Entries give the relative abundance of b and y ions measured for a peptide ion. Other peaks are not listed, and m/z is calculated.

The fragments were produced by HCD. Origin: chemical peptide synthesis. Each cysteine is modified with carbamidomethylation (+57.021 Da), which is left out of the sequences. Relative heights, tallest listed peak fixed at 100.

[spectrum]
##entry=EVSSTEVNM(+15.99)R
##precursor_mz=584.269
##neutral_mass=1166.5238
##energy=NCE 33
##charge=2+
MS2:
939.420|100 y8
535.266|50 y4
664.308|41 y5
765.356|37 y6
852.388|35 y7
436.197|34 y3
229.118|31 b2
383.182|12 y6++
175.119|9 y1
322.154|5 y2

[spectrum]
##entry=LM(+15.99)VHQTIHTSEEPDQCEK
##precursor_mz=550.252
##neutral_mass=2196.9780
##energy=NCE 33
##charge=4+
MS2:
388.666|100 y6++
711.838|67 b12++
647.316|63 b11++
776.324|61 y6
679.272|58 y5
564.245|40 y4
436.186|37 y3
147.113|25 y1
488.755|22 b8++
582.795|20 b10++
539.279|18 b9++
261.127|17 b2
625.313|12 b5
497.254|12 b4
276.155|12 y2
726.360|11 b6
839.444|9 b7
360.195|8 b3
680.278|8 y11++
474.894|7 b12+++
431.880|7 b11+++
817.878|5 b14++
249.131|5 b4++
313.160|4 b5++
388.866|3 b10+++

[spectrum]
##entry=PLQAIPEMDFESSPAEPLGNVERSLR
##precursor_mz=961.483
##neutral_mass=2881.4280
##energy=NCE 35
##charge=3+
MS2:
1180.563|100 y21++
944.482|46 y17++
1067.515|25 y19++
806.426|22 y15++
1001.995|17 y18++
175.119|15 y1
570.828|15 y10++
719.394|14 y13++
1132.037|13 y20++
211.144|12 b2
410.240|11 b4
1140.648|11 y10
870.947|10 y16++
762.910|9 y14++
1237.105|8 y22++
339.203|7 b3
531.336|5 y4
1437.781|4 y13
288.203|3 y2
930.512|3 y8
375.235|3 y3
523.324|2 b5